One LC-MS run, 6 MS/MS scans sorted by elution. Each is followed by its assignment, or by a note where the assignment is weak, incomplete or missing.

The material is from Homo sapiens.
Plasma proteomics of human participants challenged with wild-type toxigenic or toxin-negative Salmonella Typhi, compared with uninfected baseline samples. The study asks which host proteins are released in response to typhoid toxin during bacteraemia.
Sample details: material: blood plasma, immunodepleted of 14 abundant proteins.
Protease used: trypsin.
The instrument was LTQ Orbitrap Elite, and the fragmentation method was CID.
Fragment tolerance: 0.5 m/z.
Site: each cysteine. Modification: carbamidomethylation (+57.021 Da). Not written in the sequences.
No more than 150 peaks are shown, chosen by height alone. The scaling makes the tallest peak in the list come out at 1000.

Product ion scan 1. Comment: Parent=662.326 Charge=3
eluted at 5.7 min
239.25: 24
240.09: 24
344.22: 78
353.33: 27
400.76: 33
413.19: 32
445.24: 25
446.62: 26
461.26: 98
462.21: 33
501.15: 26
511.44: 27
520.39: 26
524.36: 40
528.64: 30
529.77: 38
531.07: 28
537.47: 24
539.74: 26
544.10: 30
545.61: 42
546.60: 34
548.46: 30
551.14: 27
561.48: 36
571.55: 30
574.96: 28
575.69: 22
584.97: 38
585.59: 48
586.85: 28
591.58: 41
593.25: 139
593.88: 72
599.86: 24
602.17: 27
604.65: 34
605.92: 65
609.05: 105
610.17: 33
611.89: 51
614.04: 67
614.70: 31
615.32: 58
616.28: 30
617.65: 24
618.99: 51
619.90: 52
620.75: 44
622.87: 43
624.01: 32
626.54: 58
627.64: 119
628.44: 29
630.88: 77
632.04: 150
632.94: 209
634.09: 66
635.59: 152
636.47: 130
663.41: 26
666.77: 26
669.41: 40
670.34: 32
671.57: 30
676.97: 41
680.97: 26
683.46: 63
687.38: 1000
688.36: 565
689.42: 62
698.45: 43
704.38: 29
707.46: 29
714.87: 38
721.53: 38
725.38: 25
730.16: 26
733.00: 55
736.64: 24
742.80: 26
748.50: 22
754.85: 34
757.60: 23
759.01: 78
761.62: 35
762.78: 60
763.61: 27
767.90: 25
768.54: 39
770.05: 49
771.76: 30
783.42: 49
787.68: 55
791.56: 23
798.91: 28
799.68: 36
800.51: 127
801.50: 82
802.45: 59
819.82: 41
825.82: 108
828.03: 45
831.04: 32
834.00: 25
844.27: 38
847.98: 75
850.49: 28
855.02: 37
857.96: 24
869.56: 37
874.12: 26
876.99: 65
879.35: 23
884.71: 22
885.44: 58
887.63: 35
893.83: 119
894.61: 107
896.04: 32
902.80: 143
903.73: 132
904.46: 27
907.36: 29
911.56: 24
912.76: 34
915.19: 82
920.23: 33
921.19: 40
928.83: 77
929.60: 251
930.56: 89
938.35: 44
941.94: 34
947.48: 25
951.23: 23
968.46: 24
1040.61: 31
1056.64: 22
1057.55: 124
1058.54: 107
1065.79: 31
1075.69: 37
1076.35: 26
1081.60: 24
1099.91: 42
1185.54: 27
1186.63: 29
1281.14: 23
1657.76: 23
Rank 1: no reliable match

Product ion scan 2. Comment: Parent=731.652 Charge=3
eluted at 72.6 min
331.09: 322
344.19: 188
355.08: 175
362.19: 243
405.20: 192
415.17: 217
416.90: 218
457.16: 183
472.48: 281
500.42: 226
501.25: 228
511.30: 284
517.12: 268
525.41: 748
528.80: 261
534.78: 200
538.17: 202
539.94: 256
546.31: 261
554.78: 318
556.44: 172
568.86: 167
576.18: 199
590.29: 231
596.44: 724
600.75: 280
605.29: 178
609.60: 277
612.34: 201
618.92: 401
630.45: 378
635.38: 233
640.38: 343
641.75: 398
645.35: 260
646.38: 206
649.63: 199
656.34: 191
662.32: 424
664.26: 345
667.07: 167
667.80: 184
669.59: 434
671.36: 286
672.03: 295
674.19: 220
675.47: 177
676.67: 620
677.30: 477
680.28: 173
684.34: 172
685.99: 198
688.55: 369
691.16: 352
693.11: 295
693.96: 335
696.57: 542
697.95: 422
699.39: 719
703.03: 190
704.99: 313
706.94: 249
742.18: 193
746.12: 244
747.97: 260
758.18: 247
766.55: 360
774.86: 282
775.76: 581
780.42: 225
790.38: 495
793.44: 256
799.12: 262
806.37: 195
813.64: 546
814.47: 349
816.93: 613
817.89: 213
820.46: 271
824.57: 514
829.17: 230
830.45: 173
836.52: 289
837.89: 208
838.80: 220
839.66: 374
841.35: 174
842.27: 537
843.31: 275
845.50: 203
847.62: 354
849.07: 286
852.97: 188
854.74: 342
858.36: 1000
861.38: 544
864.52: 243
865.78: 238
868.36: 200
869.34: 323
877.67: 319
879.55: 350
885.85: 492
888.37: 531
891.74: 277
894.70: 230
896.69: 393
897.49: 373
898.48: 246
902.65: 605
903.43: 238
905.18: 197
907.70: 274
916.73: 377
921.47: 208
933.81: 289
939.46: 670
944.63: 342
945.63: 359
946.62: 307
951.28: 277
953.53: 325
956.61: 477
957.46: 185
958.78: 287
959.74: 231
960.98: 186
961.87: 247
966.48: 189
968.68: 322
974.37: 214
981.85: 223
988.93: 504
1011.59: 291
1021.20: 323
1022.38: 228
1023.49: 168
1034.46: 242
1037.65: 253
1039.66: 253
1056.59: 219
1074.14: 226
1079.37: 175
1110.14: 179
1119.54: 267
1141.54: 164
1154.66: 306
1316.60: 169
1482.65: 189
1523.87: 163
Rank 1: (fo)-TQFNNNEYSQDLDAYNTK
Probability correct: 35%
Assigned peaks:
m/z 362.19: y3
m/z 525.41: y4
m/z 596.44: y5
m/z 824.57: y7
m/z 939.46: y8
m/z 1154.66: y10
m/z 837.89: y14++
m/z 968.68: y16++
m/z 405.20: b3
m/z 1039.66: b8
m/z 1482.65: b12
m/z 742.18: b12++
m/z 916.73: b15++

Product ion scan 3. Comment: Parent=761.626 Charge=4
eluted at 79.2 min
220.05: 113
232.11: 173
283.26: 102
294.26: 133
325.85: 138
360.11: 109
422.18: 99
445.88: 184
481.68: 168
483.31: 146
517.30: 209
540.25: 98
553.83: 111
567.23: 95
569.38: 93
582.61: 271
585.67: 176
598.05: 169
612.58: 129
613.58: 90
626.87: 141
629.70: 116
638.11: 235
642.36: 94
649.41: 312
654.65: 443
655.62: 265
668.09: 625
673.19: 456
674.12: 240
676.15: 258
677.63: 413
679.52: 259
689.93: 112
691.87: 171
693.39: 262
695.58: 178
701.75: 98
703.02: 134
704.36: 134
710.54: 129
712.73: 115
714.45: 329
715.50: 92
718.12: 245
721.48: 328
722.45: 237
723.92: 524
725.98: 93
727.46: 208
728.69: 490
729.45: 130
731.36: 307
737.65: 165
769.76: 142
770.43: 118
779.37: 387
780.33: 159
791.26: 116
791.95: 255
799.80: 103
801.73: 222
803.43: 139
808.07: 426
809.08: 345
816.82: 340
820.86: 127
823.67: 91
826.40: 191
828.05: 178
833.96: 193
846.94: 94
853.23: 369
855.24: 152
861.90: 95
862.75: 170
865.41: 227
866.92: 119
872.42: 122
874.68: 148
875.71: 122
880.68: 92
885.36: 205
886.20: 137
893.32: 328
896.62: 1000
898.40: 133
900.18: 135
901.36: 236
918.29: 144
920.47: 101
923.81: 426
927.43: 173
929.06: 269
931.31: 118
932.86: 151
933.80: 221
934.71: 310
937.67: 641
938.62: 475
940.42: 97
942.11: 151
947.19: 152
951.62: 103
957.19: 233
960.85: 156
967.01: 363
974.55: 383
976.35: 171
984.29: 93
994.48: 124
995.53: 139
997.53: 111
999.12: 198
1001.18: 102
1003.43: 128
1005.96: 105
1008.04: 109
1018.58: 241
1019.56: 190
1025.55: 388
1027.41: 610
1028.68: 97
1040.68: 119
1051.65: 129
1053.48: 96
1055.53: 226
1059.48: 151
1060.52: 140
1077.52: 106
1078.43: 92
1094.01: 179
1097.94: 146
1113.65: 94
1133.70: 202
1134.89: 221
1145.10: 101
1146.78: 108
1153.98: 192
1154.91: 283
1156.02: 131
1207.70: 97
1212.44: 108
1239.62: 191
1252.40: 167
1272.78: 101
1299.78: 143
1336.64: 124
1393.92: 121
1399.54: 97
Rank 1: no peptide assigned

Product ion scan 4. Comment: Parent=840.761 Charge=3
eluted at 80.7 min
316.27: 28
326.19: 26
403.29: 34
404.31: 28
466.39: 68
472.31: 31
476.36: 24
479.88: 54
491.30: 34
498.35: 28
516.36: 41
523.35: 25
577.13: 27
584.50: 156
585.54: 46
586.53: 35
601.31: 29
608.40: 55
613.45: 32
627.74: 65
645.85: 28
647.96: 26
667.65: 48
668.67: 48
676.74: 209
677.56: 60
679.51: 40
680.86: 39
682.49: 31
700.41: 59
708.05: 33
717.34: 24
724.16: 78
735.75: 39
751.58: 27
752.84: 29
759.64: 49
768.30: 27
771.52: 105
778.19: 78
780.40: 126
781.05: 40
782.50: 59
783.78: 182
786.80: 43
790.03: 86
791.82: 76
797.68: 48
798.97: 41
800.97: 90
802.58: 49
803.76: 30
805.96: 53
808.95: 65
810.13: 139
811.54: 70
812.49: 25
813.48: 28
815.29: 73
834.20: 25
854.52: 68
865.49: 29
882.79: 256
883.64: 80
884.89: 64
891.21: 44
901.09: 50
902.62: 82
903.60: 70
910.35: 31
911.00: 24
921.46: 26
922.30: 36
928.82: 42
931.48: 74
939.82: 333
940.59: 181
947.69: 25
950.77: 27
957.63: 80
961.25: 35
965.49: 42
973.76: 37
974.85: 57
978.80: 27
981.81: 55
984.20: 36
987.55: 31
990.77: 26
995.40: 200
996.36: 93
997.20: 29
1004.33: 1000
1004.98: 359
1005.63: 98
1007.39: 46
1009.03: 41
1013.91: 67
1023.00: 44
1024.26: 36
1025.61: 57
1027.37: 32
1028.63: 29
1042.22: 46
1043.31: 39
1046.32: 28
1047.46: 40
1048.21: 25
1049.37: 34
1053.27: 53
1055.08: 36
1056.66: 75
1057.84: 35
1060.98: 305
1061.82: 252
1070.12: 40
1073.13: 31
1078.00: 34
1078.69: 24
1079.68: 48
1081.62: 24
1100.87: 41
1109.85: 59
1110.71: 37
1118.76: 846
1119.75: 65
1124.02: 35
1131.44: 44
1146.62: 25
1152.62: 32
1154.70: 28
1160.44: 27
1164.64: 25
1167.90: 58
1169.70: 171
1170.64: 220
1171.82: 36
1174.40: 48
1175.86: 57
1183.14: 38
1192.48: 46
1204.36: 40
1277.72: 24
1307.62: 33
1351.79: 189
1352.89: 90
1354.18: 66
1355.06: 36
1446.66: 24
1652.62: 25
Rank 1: unassigned

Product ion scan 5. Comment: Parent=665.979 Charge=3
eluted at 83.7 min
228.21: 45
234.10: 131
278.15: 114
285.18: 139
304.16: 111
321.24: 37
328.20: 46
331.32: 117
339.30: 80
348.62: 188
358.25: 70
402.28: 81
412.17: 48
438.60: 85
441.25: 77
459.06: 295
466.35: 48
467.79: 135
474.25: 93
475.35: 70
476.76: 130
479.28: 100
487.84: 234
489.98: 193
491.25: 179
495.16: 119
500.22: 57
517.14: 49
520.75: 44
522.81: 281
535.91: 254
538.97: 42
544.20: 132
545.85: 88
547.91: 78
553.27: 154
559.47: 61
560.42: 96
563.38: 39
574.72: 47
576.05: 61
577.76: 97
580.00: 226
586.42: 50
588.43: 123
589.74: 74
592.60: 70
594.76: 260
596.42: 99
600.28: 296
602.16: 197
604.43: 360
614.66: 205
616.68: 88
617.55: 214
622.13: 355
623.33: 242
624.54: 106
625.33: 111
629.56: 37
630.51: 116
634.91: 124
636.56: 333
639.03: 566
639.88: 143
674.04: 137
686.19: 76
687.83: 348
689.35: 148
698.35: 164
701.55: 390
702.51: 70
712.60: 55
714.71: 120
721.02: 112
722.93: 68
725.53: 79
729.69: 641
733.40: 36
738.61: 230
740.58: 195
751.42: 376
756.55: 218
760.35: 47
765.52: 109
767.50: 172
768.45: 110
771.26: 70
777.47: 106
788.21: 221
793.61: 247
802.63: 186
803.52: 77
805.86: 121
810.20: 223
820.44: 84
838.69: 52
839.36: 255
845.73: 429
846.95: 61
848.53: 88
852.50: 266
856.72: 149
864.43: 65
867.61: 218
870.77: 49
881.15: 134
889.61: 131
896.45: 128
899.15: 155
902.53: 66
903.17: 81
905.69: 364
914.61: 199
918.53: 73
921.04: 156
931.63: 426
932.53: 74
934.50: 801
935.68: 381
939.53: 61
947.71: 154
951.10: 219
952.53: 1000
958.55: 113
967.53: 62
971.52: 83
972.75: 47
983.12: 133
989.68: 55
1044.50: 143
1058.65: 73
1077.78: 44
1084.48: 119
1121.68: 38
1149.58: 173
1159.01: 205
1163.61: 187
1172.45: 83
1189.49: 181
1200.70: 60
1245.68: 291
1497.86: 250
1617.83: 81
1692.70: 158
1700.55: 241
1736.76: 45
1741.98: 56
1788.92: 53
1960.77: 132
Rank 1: LPQQAN(deam)DYLNSFNWER
Probability correct: 80%
Alternatives: LPQQ(deam)ANDYLNSFNWER (confidence 10%); LPQ(deam)QANDYLNSFNWER (confidence 5%)
Protein match: Apolipoprotein B-100 (APOB, P04114) | Protein's organism: Homo sapiens
Assigned peaks for the first candidate:
m/z 304.16: y2
m/z 604.43: y4
m/z 751.42: y5
m/z 952.53: y7
m/z 476.76: y7++
m/z 729.69: y11++
m/z 765.52: y12++
m/z 339.30: b3
m/z 931.63: b8
m/z 466.35: b8++
m/z 1044.50: b9
m/z 522.81: b9++
m/z 580.00: b10++
m/z 1245.68: b11
m/z 586.42: y4-H2O
m/z 733.40: y5-H2O
m/z 934.50: y7-H2O
m/z 721.02: y11-H2O++
m/z 756.55: y12-H2O++
m/z 321.24: b3-H2O
m/z 687.83: b12-H2O++
m/z 902.53: b15-H2O++
m/z 820.44: y6-H2O or y13-H2O++
m/z 932.53: b8 13C
m/z 935.68: y7-H2O 13C

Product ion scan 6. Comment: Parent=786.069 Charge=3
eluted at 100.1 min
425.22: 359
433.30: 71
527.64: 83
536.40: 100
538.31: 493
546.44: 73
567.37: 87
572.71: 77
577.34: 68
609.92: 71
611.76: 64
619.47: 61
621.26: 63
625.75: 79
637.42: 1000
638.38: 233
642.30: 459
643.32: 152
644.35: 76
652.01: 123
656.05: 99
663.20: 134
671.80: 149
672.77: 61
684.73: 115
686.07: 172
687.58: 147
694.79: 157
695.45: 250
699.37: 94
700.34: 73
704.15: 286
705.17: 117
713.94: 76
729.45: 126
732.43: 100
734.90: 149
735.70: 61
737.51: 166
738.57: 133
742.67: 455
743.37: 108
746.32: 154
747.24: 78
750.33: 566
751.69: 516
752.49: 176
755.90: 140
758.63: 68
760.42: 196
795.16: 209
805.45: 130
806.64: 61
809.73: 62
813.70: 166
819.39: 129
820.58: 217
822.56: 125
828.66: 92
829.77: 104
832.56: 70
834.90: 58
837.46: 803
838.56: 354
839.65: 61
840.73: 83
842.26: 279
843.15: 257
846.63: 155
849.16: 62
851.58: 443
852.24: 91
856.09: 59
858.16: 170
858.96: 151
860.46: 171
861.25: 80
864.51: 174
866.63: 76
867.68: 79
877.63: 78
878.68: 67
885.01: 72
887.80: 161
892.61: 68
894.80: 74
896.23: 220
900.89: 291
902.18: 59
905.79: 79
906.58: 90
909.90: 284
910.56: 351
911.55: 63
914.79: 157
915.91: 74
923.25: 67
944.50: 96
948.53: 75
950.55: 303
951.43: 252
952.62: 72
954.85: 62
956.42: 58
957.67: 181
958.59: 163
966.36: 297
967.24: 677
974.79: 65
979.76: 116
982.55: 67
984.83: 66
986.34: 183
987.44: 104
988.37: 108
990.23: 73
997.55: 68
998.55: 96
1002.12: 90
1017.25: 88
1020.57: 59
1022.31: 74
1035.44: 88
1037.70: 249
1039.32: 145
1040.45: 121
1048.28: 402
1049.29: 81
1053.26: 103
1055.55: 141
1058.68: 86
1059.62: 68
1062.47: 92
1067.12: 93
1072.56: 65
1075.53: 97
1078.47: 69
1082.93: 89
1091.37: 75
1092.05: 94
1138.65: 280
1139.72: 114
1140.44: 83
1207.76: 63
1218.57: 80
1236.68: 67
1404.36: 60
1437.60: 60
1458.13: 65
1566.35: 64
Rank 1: EFS(fo)HLGKEDFTSLSLVLYSR
Probability correct: 50%
Alternatives: (fo)-EFSHLGKEDFTSLSLVLYSR (confidence 35%)
Protein match: Vitamin D-binding protein (GC, P02774) | Protein's organism: Homo sapiens
Assigned peaks for the first candidate:
m/z 425.22: y3
m/z 538.31: y4
m/z 637.42: y5
m/z 750.33: y6
m/z 837.46: y7
m/z 950.55: y8
m/z 1037.70: y9
m/z 1138.65: y10
m/z 829.77: y14++
m/z 858.16: y15++
m/z 914.79: y16++
m/z 642.30: b5
m/z 699.37: b6
m/z 956.42: b8
m/z 1218.57: b10
m/z 760.42: b13++
m/z 860.46: b15++
m/z 909.90: b16++
m/z 1048.28: b18++
m/z 732.43: y6-H2O
m/z 1020.57: y9-NH3
m/z 851.58: b15-H2O++
m/z 957.67: b17-H2O++
m/z 536.40: b9++ or b14+++
m/z 638.38: y5 13C
m/z 838.56: y7 13C
m/z 1139.72: y10 13C